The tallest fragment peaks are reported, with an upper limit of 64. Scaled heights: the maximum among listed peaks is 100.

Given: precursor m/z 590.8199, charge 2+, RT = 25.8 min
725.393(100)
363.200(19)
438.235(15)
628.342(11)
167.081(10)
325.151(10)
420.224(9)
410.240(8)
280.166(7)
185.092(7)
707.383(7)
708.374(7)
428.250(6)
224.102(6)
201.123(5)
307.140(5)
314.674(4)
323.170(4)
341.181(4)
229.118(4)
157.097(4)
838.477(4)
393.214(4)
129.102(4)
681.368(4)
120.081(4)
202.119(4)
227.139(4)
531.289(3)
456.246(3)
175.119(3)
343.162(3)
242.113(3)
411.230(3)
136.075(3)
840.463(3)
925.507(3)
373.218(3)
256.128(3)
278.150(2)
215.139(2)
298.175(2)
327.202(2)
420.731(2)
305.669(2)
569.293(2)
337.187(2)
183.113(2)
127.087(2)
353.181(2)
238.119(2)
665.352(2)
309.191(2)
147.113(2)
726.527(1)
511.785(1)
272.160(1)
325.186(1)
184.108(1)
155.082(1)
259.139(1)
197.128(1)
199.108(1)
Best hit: VQDLEAHLQK
Probability correct: 60%
Also possible: none in contention
Marked peaks:
725.393(100) y6+
363.200(19) y6++
438.235(15) b4-H2O+
628.342(11) ?
167.081(10) ?
325.151(10) b3-H2O+
420.224(9) ?
410.240(8) ?
280.166(7) ?
185.092(7) ?
707.383(7) y6-H2O+
708.374(7) y6-NH3+
428.250(6) a4+
224.102(6) ?
201.123(5) int. DL-CO
307.140(5) ?
314.674(4) ?
323.170(4) ?
341.181(4) ?
229.118(4) int. DL
157.097(4) ?
838.477(4) y7+
393.214(4) ?
129.102(4) y1-H2O+
681.368(4) ?
120.081(4) ?
202.119(4) ?
227.139(4) ?
531.289(3) ?
456.246(3) b4+
175.119(3) ?
343.162(3) b3+
242.113(3) ?
411.230(3) y7-NH3++
136.075(3) ?
840.463(3) ?
925.507(3) ?
373.218(3) ?
256.128(3) ?
278.150(2) ?
215.139(2) ?
298.175(2) ?
327.202(2) ?
420.731(2) ?
305.669(2) ?
569.293(2) ?
337.187(2) ?
183.113(2) ?
127.087(2) ?
353.181(2) ?
238.119(2) ?
665.352(2) ?
309.191(2) ?
147.113(2) y1+
726.527(1) ?
511.785(1) ?
272.160(1) ?
325.186(1) ?
184.108(1) ?
155.082(1) ?
259.139(1) ?
197.128(1) ?
199.108(1) ?

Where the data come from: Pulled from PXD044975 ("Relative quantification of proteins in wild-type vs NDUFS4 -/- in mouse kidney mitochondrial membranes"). The sample derives from Mus musculus. Conditions of this sample: material: kidney mitochondrial membranes; genotype: wild type; health: healthy; time: age 4-5 weeks. Proteins were digested with trypsin. Setup: Q Exactive HF, HCD.